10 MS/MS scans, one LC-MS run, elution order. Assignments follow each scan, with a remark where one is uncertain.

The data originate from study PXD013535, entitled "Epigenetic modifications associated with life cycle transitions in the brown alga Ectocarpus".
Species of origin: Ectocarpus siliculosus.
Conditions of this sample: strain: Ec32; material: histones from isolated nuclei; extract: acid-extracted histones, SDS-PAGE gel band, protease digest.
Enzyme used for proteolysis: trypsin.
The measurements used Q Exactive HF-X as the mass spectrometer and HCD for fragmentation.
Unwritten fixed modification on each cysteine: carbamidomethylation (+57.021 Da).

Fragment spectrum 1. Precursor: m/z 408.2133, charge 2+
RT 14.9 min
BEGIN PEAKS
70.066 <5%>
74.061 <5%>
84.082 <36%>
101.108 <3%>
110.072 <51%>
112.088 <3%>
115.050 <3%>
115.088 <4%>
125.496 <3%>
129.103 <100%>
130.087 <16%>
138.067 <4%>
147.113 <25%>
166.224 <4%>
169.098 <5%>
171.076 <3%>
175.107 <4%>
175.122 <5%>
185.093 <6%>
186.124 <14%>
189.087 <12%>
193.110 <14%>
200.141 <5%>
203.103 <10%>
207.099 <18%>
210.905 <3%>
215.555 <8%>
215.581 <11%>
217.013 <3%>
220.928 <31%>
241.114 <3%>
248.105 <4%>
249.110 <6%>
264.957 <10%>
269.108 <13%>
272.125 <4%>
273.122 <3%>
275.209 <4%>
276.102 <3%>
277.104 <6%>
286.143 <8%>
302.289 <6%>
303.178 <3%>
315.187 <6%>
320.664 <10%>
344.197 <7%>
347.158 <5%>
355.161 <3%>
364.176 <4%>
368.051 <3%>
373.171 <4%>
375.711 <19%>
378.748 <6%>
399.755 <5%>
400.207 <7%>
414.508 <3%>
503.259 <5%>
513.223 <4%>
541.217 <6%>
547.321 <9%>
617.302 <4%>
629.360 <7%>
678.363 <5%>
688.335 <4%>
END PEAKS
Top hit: HMSGGAKK (0.55)
Interpreted peaks:
  129.103 y1-H2O
  110.072 Imm-H
  84.082 Imm-K-NH3
  147.113 y1
  130.087 y1-NH3
  269.108 b2
  547.321 y6
  541.217 b6
  678.363 y7
  275.209 y2
  513.223 a6
  101.108 Imm-K
  241.114 a2
  276.102 internal MSG
  273.122 internal SGGA

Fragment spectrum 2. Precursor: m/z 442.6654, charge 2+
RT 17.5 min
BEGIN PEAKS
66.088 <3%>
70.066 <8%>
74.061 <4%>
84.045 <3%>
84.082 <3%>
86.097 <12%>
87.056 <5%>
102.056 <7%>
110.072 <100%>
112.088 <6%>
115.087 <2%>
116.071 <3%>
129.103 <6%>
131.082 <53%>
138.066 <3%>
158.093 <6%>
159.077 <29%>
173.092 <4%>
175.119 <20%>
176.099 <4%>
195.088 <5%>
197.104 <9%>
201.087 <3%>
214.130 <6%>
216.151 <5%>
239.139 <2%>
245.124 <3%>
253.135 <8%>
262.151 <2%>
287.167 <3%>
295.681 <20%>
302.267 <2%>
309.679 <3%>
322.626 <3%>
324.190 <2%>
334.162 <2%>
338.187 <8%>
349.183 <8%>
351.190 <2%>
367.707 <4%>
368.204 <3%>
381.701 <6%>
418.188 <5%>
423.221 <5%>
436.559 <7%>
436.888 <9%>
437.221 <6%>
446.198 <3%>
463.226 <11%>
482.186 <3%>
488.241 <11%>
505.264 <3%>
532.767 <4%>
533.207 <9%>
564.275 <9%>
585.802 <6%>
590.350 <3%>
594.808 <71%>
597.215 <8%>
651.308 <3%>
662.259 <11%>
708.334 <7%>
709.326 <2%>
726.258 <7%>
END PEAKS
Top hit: unidentified
Several fragments fit a peptide of similar m/z: HGRPGIGSTNSSR (3+), giving y1 175.119, b2 195.088, y2 262.151, y3 349.183, b3 351.190, y4 463.226, b5 505.264, y5 564.275, y6 651.308

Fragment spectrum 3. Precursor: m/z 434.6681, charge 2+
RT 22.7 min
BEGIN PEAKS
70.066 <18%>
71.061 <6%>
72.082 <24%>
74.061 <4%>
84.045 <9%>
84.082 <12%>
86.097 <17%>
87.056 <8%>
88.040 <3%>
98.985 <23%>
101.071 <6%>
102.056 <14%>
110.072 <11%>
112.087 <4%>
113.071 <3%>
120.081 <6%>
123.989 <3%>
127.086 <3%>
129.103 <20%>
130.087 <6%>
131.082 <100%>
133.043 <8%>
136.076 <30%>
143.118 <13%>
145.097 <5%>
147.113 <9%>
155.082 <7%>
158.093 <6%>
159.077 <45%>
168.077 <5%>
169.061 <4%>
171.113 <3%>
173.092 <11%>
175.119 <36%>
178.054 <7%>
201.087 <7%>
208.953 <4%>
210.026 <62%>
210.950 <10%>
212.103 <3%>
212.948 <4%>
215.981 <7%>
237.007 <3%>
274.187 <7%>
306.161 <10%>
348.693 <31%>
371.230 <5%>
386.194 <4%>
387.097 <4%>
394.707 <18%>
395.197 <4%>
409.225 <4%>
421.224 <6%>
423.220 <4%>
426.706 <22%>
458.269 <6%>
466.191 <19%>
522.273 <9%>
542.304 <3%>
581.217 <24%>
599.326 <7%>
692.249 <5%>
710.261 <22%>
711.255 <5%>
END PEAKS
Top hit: unidentified

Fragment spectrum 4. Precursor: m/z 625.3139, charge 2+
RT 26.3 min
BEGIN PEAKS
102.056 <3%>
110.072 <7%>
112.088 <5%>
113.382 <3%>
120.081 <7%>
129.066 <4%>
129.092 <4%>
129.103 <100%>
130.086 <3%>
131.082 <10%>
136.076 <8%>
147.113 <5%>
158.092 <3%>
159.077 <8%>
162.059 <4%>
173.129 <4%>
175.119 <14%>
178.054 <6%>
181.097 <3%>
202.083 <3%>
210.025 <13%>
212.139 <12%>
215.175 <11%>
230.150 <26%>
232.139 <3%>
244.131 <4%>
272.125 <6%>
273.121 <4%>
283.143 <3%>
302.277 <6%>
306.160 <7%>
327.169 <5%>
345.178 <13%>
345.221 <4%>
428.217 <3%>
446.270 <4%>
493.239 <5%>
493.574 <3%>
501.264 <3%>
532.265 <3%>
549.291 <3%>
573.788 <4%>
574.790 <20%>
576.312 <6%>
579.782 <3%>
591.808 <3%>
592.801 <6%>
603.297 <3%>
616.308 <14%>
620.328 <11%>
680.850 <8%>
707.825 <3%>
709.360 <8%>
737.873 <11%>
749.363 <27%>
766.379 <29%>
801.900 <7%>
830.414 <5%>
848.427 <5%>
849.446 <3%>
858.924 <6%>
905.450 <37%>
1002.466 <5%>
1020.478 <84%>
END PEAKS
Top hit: TKDGVE[Methyl]CTLGR (0.95)
Interpreted peaks:
  1020.478 y9
  905.450 y8
  749.363 y6
  230.150 b2
  574.790 y10^2
  175.119 y1
  616.308 p-H2O^2
  345.178 b3
  212.139 b2-H2O
  272.125 internal DGV
  1002.466 y9-H2O
  848.427 y7
  830.414 y7-H2O
  327.169 b3-H2O
  112.088 Imm-R-NH3
  244.131 internal KD
  446.270 y4
  345.221 y3
  232.139 y2
  158.092 y1-NH3
  501.264 b5

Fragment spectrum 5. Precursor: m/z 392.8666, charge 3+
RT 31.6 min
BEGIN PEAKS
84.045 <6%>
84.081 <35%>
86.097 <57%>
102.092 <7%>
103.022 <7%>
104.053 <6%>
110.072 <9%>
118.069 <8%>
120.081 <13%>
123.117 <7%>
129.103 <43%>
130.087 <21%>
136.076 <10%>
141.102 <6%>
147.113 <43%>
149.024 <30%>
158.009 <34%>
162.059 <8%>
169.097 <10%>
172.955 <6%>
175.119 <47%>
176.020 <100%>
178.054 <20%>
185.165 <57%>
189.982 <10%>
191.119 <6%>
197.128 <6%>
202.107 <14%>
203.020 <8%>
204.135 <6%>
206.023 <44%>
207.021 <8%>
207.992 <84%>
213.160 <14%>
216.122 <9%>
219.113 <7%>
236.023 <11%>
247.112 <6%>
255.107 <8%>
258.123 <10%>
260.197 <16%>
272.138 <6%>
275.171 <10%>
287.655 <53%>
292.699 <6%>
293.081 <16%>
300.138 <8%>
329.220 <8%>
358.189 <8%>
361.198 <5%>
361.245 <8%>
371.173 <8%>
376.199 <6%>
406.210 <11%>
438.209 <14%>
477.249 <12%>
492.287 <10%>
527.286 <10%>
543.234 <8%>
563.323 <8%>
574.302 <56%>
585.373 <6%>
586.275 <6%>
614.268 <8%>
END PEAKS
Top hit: DR[Methyl]PCAAMTLK (0.90)
Interpreted peaks:
  86.097 Imm-L/I
  147.113 y1
  129.103 y1-H2O
  84.081 Imm-K-NH3
  130.087 y1-NH3
  260.197 y2
  492.287 y4
  361.245 y3
  614.268 b5
  563.323 y5
  543.234 b4
  104.053 Imm-M
  586.275 a5

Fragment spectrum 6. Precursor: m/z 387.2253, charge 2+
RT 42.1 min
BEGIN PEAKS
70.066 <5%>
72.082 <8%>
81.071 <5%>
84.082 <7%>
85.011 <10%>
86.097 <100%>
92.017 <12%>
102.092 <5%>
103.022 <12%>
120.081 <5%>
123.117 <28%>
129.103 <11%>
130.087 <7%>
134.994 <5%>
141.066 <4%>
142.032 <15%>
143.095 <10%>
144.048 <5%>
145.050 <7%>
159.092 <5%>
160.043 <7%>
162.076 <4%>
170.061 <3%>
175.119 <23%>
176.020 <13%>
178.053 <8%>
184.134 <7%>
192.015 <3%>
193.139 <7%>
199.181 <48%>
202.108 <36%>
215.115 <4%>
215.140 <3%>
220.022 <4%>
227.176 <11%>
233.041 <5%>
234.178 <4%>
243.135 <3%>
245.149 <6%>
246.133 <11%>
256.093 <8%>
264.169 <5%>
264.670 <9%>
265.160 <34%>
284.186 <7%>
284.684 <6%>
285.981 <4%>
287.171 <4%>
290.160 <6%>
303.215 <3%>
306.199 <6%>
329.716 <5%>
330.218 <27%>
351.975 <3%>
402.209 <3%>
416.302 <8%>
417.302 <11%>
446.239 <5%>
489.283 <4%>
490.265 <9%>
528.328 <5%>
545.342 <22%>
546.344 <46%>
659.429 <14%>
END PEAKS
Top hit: not identified

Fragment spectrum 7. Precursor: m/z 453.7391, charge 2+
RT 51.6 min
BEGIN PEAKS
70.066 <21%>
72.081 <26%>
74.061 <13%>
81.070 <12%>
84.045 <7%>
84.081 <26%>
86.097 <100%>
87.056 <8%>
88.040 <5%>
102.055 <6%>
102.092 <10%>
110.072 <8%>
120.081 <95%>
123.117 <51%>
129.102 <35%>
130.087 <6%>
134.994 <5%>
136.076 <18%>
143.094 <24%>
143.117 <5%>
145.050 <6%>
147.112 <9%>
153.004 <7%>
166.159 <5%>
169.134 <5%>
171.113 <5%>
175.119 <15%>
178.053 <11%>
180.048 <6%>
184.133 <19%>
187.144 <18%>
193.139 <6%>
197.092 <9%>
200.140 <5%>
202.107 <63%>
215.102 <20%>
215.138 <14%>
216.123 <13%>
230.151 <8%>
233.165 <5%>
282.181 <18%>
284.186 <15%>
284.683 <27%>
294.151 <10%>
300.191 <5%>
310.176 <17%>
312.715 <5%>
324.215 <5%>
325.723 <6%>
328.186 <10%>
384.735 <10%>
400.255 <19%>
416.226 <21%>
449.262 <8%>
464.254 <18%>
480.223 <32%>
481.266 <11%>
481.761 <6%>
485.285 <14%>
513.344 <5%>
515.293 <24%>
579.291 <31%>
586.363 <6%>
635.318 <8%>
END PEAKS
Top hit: [Acetyl]-ATLVGM[Oxidation]TR (0.50)
Interpreted peaks:
  86.097 Imm-L/I
  480.223 y4
  579.291 y5
  72.081 Imm-V
  515.293 y5-CH4SO
  416.226 y4-CH4SO
  215.102 b2
  310.176 b3-H2O
  175.119 y1
  74.061 Imm-T
  328.186 b3
  197.092 b2-H2O
  300.191 a3

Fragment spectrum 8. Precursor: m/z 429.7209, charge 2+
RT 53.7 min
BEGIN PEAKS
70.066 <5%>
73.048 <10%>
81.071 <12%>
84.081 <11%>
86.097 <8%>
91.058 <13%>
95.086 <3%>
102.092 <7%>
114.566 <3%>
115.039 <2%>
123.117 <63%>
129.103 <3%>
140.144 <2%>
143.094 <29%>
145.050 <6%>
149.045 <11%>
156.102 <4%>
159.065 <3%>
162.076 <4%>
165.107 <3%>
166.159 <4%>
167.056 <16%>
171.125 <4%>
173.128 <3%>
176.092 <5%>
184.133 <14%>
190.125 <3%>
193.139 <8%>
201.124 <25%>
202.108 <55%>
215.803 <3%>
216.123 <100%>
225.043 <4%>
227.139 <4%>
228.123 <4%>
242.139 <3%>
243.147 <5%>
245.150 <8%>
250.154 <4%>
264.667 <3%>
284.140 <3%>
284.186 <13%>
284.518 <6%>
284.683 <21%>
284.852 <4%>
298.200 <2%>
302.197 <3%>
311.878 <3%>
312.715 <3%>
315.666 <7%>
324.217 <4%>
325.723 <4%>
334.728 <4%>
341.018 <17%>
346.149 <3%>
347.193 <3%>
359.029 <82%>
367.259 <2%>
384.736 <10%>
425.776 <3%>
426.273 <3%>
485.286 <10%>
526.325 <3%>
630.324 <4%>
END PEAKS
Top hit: unidentified

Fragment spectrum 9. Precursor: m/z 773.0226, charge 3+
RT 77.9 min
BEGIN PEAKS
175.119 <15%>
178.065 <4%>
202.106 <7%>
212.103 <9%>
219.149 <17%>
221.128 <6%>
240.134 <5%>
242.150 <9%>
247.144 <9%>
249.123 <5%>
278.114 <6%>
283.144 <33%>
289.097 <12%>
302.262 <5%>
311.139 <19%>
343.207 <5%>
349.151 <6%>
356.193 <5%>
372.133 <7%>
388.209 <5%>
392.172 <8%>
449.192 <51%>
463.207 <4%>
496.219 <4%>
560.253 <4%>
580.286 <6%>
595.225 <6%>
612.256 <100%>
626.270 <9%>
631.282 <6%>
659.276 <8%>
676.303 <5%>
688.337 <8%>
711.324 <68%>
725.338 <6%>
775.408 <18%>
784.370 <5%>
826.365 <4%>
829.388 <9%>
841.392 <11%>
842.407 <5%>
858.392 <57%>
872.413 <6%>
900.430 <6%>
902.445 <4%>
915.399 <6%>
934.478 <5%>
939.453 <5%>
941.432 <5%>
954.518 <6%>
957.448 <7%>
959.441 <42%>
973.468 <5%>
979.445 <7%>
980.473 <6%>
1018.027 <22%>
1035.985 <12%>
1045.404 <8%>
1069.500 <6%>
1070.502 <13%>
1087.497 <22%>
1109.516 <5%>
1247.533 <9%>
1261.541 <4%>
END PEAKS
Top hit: none found

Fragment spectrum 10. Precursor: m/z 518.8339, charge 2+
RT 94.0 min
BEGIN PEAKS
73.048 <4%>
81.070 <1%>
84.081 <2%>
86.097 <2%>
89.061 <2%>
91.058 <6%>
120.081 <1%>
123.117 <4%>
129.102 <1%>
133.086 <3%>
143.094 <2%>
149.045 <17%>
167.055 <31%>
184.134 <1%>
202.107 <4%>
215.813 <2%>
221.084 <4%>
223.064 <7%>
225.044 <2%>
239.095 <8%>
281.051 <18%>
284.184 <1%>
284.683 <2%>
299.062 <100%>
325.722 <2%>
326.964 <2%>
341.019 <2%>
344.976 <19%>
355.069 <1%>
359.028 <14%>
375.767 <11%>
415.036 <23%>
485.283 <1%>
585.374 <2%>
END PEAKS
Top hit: not identified